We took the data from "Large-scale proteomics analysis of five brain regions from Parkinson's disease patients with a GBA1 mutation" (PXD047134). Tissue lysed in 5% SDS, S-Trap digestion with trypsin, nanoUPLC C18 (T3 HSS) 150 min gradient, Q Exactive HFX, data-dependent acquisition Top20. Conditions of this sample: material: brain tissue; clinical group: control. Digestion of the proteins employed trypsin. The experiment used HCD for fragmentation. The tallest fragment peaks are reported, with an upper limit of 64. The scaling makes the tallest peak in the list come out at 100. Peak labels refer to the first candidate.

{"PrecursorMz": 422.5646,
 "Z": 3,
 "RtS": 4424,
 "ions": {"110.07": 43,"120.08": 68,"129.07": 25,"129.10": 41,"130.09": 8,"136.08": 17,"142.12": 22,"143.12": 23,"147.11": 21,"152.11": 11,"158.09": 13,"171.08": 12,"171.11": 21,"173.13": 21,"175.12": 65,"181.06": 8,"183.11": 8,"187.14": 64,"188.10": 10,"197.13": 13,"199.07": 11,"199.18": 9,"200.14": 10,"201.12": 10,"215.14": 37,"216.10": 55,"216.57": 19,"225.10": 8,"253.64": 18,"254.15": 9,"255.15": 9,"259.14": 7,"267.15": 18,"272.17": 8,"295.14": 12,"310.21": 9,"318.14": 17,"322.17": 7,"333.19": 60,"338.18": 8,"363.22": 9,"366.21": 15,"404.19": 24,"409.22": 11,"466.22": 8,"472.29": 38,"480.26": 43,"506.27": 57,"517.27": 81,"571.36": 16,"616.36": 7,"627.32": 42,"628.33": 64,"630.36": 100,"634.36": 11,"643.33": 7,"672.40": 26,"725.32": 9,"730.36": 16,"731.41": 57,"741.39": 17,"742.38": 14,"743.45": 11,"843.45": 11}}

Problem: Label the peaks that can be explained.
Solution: y(1) +R = 175.12, y(2) +Y = 338.18, y(3) +A = 409.22, y(4) +P = 506.27, y(4)++ = 253.64, y(5) +H = 643.33, y(5)++ = 322.17, y(6) +S = 730.36, y(7) +L = 843.45, y(1)-NH3 = 158.09, b(2)-NH3 = 259.14, immonium H = 110.07, immonium F = 120.08, immonium Y = 136.08

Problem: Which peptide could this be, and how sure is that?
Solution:
1) KFFLSHPAYR (firm, 99%)

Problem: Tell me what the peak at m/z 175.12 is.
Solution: Ion y(1) is the peak at m/z 175.12: the last residue (R), charge 1+.

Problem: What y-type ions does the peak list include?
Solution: y1, y2, y3, y4, y5, y6 and y7.

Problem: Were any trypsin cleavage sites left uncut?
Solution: Yes, 1; the enzyme did not cut after K1.

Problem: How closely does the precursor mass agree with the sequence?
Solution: The expected m/z is 422.5645, making the error +0.2 ppm.